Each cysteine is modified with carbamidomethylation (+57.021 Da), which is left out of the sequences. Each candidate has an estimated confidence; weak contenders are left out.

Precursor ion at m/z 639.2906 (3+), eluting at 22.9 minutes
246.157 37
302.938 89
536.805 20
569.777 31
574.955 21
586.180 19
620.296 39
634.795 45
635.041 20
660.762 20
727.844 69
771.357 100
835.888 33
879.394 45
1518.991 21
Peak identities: 246.157: y2; 569.777: y11^2; 620.296: y12^2; 727.844: y14^2; 771.357: y15^2; 835.888: y16^2; 879.394: y17^2
Candidates, best first:
- TGSESSQTGTSTTSSRN[Deamidated]AR - fairly high
Error: -0.8 ppm; Matched intensity: 58%; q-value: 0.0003; Taxon: Homo sapiens; Neutral mass: 1914.850 Da; Order taken from the database: T1-G2, S6-Q7, G9-N17, A18-R19

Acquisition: Sampled organism(s): Homo sapiens. Conditions of this sample: strain: HEK293; material: cells; extract: FLAG immunoprecipitation. Enzymatic digestion was performed using trypsin. Instrument and fragmentation method: Q Exactive HF, HCD.